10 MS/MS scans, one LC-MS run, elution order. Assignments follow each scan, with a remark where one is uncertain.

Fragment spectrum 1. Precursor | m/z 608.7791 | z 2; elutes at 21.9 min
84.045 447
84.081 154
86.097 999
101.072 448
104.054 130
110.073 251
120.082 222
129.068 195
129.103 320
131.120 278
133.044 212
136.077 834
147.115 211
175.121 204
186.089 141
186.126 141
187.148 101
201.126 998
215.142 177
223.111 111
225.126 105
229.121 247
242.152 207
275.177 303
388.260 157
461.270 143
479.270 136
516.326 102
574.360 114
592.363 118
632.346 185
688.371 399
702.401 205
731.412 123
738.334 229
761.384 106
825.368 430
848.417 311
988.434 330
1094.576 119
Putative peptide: DIYSGC[Carbamidomethyl]C[Carbamidomethyl]TLK
Chance of being right: 80%
Not ruled out: something else (20%)
Identified fragments: 86.097 Imm-L/I; 201.126 a2; 136.077 Imm-Y; 825.368 y7; 988.434 y8; 129.103 y1-H2O; 229.121 b2; 738.334 y6; 133.044 Imm-C(cam); 147.115 y1; 215.142 TL internal; 84.081 Imm-K-NH3; 187.148 TL-CO internal

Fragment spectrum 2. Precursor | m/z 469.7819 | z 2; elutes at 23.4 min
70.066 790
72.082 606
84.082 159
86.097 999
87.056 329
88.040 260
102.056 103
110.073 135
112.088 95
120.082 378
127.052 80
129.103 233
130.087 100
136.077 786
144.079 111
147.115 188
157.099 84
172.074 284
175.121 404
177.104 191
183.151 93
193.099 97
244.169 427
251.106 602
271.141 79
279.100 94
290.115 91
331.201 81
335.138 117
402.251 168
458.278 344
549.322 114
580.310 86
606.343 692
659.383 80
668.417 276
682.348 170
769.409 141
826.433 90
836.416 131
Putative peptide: VGNPLPSVR
Chance of being right: 45%
Not ruled out: something else (55%)
Identified fragments: 86.097 Imm-L/I; 70.066 Imm-P; 72.082 Imm-V; 175.121 y1; 458.278 y4; 87.056 Imm-N; 668.417 y6; 129.103 a2; 112.088 Imm-R-NH3; 157.099 b2; 271.141 b3

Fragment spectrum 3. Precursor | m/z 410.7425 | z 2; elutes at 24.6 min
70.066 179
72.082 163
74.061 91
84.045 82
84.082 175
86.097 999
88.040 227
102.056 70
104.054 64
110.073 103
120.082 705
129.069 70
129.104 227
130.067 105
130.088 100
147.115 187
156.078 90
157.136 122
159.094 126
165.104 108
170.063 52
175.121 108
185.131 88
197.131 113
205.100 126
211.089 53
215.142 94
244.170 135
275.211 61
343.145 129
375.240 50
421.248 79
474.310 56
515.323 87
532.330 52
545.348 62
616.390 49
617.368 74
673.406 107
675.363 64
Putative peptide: FGAAVLSR
Chance of being right: 95%
Modified residues: none
Elemental formula: C37H61N11O10
Intensity explained: 44%
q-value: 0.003
Protein match: Rho guanine nucleotide exchange factor 16 (ARHGEF16, Q5VV41)
Species: Homo sapiens
Specificity: one end was not made by the enzyme
Identified fragments: 86.097 Imm-L/I; 120.082 Imm-F; 72.082 Imm-V; 205.100 b2; 175.121 y1; 673.406 y7; 129.069 GA internal; 545.348 y5; 474.310 y4; 375.240 y3; 616.390 y6

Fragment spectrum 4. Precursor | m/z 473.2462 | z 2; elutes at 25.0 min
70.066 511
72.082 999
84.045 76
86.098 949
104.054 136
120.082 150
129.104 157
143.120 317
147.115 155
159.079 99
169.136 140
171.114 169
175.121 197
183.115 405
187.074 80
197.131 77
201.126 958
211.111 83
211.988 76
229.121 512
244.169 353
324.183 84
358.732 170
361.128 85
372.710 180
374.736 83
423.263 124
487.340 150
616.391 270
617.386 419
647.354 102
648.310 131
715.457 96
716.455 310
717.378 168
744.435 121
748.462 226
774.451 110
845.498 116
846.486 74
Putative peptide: unknown

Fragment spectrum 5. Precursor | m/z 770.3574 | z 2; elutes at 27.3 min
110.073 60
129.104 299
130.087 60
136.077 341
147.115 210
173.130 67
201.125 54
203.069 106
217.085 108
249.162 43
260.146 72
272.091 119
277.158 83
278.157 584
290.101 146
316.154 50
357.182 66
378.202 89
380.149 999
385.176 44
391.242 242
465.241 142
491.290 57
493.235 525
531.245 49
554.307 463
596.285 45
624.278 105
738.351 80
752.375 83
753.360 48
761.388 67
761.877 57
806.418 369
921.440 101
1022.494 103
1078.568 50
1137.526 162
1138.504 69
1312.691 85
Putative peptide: SDSLDTDPSMLGSSK
Chance of being right: 99%
Modified residues: none
Elemental formula: C61H102N16O28S
Intensity explained: 29%
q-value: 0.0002
Protein match: Ras-related protein Rab-3B (RAB3B, P20337)
Species: Homo sapiens
Specificity: one end was not made by the enzyme
Identified fragments: 806.418 y8; 129.104 y1-H2O; 147.115 y1; 1137.526 y11; 290.101 b3; 272.091 b3-H2O; 203.069 b2; 1022.494 y10; 921.440 y9; 378.202 y4; 130.087 y1-NH3; 491.290 y5; 316.154 DSL internal; 385.176 b4-H2O

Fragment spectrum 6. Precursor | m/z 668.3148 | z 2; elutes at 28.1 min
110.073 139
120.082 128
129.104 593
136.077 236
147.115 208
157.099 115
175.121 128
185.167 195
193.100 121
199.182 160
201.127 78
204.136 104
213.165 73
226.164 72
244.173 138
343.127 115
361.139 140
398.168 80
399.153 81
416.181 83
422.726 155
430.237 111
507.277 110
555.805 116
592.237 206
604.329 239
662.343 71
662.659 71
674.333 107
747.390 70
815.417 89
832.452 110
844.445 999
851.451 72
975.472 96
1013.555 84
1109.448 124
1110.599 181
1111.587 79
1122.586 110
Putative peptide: SGDTMPC[Carbamidomethyl]EALVR
Chance of being right: 90%
Modified residues: carbamidomethylation on C7
Elemental formula: C53H90N16O20S2
Intensity explained: 26%
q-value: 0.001
Protein match: Zinc phosphodiesterase ELAC protein 2 (ELAC2, Q9BQ52)
Species: Homo sapiens
Specificity: one end was not made by the enzyme
Identified fragments: 844.445 y7; 422.726 y7++; 361.139 b4; 175.121 y1; 343.127 b4-H2O; 747.390 y6

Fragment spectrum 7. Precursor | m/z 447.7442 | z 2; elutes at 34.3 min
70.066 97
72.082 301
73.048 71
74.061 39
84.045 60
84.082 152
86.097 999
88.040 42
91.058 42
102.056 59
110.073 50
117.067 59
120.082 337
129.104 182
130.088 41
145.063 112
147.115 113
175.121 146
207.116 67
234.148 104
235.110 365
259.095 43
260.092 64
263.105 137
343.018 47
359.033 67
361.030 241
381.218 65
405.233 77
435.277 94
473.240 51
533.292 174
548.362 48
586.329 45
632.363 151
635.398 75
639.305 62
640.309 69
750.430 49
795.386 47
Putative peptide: SGDSLFLR
Chance of being right: 75%
Not ruled out: something else (25%)
Identified fragments: 86.097 Imm-L/I; 120.082 Imm-F; 175.121 y1; 145.063 b2; 435.277 y3; 635.398 y5; 260.092 b3; 117.067 a2; 750.430 y6; 548.362 y4; 88.040 Imm-D

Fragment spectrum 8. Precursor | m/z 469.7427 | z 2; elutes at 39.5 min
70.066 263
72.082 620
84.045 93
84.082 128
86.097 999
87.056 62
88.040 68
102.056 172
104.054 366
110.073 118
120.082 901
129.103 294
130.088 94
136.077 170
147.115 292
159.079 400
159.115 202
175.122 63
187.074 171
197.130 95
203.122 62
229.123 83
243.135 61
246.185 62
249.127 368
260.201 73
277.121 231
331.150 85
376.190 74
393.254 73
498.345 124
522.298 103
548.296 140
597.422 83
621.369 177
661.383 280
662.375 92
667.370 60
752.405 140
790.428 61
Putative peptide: DAMVEFVK
Chance of being right: 99%
Modified residues: none
Elemental formula: C42H67N9O13S
Intensity explained: 61%
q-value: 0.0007
Protein match: Golgi resident protein GCP60 (ACBD3, Q9H3P7)
Species: Homo sapiens
Specificity: one end was not made by the enzyme
Identified fragments: 120.082 Imm-F; 72.082 Imm-V; 159.079 a2; 249.127 EF-CO internal; 104.054 Imm-M; 129.103 y1-H2O; 147.115 y1; 277.121 EF internal; 621.369 y5; 102.056 Imm-E; 187.074 b2; 752.405 y6; 84.082 Imm-K-NH3; 522.298 y4; 130.088 y1-NH3; 84.045 Imm-E-H2O; 229.123 VE internal; 376.190 VEF internal; 393.254 y3; 88.040 a1; 246.185 y2

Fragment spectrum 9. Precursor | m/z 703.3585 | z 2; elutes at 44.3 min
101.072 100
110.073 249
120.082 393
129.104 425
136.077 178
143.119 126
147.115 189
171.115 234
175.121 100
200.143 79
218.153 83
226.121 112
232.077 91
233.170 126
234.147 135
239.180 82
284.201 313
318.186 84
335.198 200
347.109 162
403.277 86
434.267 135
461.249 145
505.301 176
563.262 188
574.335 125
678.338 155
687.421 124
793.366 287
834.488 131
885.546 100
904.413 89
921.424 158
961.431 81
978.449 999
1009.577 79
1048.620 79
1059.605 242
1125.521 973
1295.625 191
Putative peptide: C[Carbamidomethyl]ADPQFIIGGATR
Chance of being right: 99%
Modified residues: carbamidomethylation on C1
Elemental formula: C60H96N18O19S
Intensity explained: 20%
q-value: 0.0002
Protein match: Calpain-2 catalytic subunit (CAPN2, P17655)
Species: Homo sapiens
Specificity: one end was not made by the enzyme
Identified fragments: 120.082 Imm-F; 1059.605 y10; 347.109 b3; 461.249 y5; 834.488 y8; 574.335 y6; 687.421 y7; 175.121 y1; 101.072 Imm-Q; 232.077 b2

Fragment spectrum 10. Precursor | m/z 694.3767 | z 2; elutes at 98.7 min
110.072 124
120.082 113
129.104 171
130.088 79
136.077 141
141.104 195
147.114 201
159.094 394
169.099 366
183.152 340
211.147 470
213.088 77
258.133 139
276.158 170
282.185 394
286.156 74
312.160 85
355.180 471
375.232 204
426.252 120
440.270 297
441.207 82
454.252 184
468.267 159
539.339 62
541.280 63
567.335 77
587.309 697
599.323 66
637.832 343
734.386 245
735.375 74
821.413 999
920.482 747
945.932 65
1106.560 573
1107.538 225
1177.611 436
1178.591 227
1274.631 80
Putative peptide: LPAWVSFPDVEK
Chance of being right: 99%
Modified residues: none
Elemental formula: C67H98N14O18
Intensity explained: 87%
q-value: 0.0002
Protein match: Extended synaptotagmin-1 (ESYT1, Q9BSJ8)
Species: Homo sapiens
Specificity: one end was not made by the enzyme
Identified fragments: 821.413 y7; 920.482 y8; 587.309 y5; 1106.560 y9; 355.180 PAW internal; 211.147 b2; 1177.611 y10; 159.094 Imm-W; 282.185 b3; 169.099 PA internal; 637.832 y11++; 183.152 a2; 440.270 a4; 734.386 y6; 375.232 y3; 147.114 y1; 141.104 PA-CO internal; 454.252 PAWV internal; 129.104 y1-H2O; 276.158 y2; 468.267 b4; 120.082 Imm-F; 312.160 PDV internal; 130.088 y1-NH3; 567.335 b5; 213.088 PD internal; 286.156 WV internal; 541.280 PAWVS internal; 539.339 a5

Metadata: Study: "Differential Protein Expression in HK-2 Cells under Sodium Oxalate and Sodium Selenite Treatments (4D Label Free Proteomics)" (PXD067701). This sample is of Homo sapiens origin. Human proximal tubular HK-2 cells were exposed to sodium oxalate (with sodium selenite also studied) to investigate oxalate-induced injury and ferroptosis by label-free proteomics. These runs hold untreated HK-2 cells and sodium oxalate-treated cells, three replicates each. The sample: strain: HK-2; material: cells. Proteins were cut into peptides with trypsin. Instrument: Q Exactive; fragmentation: HCD.